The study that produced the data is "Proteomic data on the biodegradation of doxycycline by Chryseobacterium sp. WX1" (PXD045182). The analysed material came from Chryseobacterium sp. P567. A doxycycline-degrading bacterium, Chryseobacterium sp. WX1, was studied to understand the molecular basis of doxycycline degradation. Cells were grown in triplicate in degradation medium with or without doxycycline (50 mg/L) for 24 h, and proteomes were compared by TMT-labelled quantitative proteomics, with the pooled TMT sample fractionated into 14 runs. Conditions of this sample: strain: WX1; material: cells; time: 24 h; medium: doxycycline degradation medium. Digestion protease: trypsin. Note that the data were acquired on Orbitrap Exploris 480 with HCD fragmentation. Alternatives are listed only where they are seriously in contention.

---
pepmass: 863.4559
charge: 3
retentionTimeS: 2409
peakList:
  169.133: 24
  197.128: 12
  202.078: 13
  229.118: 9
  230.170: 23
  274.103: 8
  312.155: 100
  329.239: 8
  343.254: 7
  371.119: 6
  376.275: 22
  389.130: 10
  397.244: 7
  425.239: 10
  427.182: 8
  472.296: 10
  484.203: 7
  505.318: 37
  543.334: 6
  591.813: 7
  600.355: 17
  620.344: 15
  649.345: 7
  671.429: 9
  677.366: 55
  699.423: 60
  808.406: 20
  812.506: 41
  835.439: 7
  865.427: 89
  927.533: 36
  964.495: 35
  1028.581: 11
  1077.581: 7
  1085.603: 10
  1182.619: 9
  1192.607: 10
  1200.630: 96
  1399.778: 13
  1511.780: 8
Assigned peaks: 169.133 PV-CO internal; 197.128 PV internal; 229.118 IN[Deamidated] internal; 230.170 cleaved tag; 274.103 N[Deamidated]TG internal; 312.155 DPV internal; 343.254 b1; 376.275 y1; 389.130 N[Deamidated]TGD internal; 425.239 PVDI internal; 427.182 DPVD internal; 472.296 b2; 505.318 y2; 543.334 b3; 600.355 b4; 620.344 y3; 671.429 a5; 677.366 y4; 699.423 b5; 808.406 y5; 812.506 b6; 865.427 y6; 927.533 b7; 964.495 y7; 1028.581 b8; 1077.581 y8; 1085.603 b9; 1182.619 b10-H2O; 1192.607 y9; 1200.630 b10; 1511.780 b13
First choice: [TMT6plex]-IEAGVIN[Deamidated]TGDPVDIVGMGDEK[TMT6plex] [firm]
Modified residues: a TMT 6/10/11-plex tag on the N-terminus, deamidation on N7 and a TMT 6/10/11-plex tag on K21
Monoisotopic mass: 2587.3457 Da
Precursor error: +0.1 ppm
Intensity explained: 91%
Bond coverage: 19 of 20
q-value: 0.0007
Protein match: Elongation factor Tu (tuf, A0A1Z3W546)
Precursor neutral mass: 2587.346 Da
Residues the ladder does not order: P11-V12